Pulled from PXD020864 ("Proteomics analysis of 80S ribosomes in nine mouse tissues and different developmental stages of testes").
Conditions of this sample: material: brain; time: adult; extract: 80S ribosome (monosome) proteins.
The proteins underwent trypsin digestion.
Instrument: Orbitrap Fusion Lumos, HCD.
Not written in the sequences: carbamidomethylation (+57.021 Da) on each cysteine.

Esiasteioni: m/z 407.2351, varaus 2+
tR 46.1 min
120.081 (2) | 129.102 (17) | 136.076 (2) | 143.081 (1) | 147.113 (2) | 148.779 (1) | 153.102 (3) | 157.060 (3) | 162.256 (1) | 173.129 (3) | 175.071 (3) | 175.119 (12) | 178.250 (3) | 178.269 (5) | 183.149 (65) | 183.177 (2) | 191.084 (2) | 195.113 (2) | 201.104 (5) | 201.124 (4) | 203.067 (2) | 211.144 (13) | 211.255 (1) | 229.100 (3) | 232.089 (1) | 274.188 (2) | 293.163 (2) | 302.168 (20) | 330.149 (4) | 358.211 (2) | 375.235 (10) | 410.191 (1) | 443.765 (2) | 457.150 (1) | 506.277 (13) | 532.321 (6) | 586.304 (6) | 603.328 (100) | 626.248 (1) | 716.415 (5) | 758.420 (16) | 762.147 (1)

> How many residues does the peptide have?
Its length is 7 residues.

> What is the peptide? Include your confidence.
PLPMTVR
Chance of being right: 99%

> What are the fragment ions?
{"175.119": "y1", "274.188": "y2", "375.235": "y3", "506.277": "y4", "603.328": "y5", "302.168": "y5++", "716.415": "y6", "211.144": "b2", "358.211": "y3-NH3", "586.304": "y5-NH3", "293.163": "y5-H2O++", "183.149": "a2", "173.129": "int. TV-CO", "201.104": "int. PM-CO", "201.124": "int. TV", "229.100": "int. PM", "330.149": "int. PMT"}

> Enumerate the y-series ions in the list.
y1, y2, y3, y4, y5 and y6.

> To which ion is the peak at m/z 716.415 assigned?
The annotation at m/z 716.415 is y6, which stands for the last 6 residues (LPMTVR), charge 1+.